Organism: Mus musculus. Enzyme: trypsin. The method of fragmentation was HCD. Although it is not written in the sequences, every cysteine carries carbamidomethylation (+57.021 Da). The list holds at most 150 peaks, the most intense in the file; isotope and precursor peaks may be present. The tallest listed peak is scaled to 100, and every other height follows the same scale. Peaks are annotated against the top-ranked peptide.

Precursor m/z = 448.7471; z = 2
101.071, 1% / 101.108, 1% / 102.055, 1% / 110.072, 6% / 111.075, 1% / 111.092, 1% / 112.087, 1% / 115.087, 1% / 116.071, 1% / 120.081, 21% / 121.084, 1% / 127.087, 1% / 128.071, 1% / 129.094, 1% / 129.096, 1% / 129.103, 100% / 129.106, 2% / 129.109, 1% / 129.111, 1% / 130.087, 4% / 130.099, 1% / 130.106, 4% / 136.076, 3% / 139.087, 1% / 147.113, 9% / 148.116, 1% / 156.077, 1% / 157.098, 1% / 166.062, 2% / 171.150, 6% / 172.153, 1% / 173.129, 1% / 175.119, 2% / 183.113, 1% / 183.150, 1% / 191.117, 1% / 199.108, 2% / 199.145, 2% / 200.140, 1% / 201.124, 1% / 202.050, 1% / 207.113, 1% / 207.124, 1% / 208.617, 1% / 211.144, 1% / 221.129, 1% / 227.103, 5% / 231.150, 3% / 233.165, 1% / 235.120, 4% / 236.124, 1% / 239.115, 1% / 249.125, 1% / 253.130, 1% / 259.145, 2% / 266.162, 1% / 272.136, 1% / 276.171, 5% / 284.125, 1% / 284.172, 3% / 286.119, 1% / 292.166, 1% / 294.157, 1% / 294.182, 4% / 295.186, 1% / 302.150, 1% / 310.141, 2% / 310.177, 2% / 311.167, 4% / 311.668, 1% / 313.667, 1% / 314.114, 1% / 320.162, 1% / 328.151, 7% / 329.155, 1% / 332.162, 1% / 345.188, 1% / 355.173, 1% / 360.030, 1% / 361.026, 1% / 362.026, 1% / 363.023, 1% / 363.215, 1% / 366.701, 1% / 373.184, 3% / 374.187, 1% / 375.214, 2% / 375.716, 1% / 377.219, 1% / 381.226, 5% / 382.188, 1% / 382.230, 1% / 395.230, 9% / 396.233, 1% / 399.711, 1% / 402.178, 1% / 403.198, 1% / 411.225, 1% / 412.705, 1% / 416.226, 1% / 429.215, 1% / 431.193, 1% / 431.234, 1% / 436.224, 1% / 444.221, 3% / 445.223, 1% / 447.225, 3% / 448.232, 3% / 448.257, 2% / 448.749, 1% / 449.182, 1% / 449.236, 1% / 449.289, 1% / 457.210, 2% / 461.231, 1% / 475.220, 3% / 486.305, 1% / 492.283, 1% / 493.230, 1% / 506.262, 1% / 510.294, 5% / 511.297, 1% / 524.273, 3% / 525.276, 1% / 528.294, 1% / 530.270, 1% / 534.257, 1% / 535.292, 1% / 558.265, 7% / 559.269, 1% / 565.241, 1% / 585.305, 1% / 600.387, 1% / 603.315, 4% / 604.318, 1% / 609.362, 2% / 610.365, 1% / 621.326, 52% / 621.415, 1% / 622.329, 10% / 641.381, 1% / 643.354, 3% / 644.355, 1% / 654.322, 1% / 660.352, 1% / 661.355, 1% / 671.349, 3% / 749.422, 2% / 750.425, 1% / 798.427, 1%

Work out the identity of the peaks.
101.108 -> imm K; 102.055 -> imm E; 120.081 -> imm F; 121.084 -> imm F isotope; 129.103 -> y1-H2O+; 130.087 -> y1-NH3+; 147.113 -> y1+; 148.116 -> y1+ isotope; 259.145 -> b2-NH3+; 276.171 -> b2+; 294.182 -> y2+; 295.186 -> y2+ isotope; 310.141 -> internal PET-H2O; 311.167 -> y5++; 311.668 -> y5++ isotope; 328.151 -> internal PET; 329.155 -> internal PET isotope; 366.701 -> y6-NH3++; 375.214 -> y6++; 375.716 -> y6++ isotope; 377.219 -> y3-H2O+; 395.230 -> y3+; 396.233 -> y3+ isotope; 448.749 -> precursor++; 475.220 -> internal PETF; 506.262 -> y4-H2O+; 524.273 -> y4+; 525.276 -> y4+ isotope; 585.305 -> b5-H2O+; 603.315 -> b5+; 604.318 -> b5+ isotope; 621.326 -> y5+; 622.329 -> y5+ isotope; 749.422 -> y6+; 750.425 -> y6+ isotope

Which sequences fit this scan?
FKPETFK
Probability correct: 99%